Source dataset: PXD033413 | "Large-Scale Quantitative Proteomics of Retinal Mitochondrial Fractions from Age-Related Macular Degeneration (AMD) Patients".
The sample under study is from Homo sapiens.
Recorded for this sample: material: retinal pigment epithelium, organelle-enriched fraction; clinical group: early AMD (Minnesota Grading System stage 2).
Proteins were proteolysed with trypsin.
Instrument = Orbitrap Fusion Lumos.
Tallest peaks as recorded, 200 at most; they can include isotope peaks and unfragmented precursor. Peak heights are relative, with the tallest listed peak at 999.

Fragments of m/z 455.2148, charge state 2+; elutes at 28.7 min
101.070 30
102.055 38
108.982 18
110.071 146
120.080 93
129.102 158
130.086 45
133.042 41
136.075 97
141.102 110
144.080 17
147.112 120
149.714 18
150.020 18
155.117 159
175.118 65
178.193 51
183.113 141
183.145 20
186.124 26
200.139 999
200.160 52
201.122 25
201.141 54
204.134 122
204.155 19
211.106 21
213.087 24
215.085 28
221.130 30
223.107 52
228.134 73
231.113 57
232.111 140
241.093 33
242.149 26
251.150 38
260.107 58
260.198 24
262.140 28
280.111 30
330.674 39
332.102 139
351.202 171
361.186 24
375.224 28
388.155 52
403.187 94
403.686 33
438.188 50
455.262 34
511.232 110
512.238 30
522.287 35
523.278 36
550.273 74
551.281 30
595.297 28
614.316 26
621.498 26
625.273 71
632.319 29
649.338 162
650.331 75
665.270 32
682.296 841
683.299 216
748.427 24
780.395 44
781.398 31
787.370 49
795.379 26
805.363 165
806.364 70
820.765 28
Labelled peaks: {"147.11": "y_1", "204.13": "y_2", "351.20": "y_3", "511.23": "y_4", "625.27": "y_5", "682.30": "y_6", "795.38": "y_7", "228.13": "b_2", "129.10": "y_1-H2O", "130.09": "y_1-NH3", "186.12": "y_2-H2O", "665.27": "y_6-NH3", "211.11": "b_2-NH3", "200.14": "a_2", "332.10": "internal GNC(cam)", "120.08": "imm(F)", "133.04": "imm(C(cam))", "201.14": "a_2 M+1", "512.24": "y_4 M+1", "683.30": "y_6 M+1"}
Plausible peptides:
1) NIGNC(cam)FGK [99%]
Mods: carbamidomethylation on C5 | Formula: C38H60N12O12S | Explained intensity: 54% | Measured neutral mass: 908.415 Da | Termini: one end was not made by the enzyme | Order taken from the database: none